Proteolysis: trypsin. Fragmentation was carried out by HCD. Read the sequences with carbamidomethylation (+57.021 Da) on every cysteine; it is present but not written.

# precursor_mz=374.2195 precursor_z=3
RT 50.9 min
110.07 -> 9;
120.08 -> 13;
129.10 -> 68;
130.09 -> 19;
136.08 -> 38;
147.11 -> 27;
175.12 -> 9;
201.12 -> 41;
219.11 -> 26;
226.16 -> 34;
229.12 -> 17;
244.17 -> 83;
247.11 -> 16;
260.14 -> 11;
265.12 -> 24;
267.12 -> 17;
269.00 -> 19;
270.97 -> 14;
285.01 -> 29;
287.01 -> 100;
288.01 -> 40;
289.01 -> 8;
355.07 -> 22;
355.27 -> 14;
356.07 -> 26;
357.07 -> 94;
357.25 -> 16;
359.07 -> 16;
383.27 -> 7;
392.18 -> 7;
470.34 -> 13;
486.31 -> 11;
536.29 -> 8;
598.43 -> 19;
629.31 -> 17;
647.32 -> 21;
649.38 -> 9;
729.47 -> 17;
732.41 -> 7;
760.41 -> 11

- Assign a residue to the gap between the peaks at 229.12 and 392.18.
  The spacing comes out at 163.06. That corresponds to tyrosine (Y), residue mass 163.06.

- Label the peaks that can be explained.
    147.11 y1 +K
  244.17 y2 +P
  357.25 y3 +L
  470.34 y4 +L
  598.43 y5 +K
  729.47 y6 +M
  229.12 b2 +VE
  392.18 b3 +Y
  129.10 y1-H2O
  130.09 y1-NH3
  226.16 y2-H2O
  201.12 a2
  355.27 int(KLL)
  486.31 int(MKLL)
  536.29 int(YMKL)
  136.08 imm(Y)

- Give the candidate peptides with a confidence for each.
  VEYMKLLPK - 99%

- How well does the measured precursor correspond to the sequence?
  The theoretical m/z is 374.2193, which gives an error of +0.4 ppm.

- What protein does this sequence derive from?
  Protein Smaug homolog 1 (SAMD4A, Q9UPU9), residues 99 to 107.

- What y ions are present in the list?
  y1, y2, y3, y4, y5 and y6.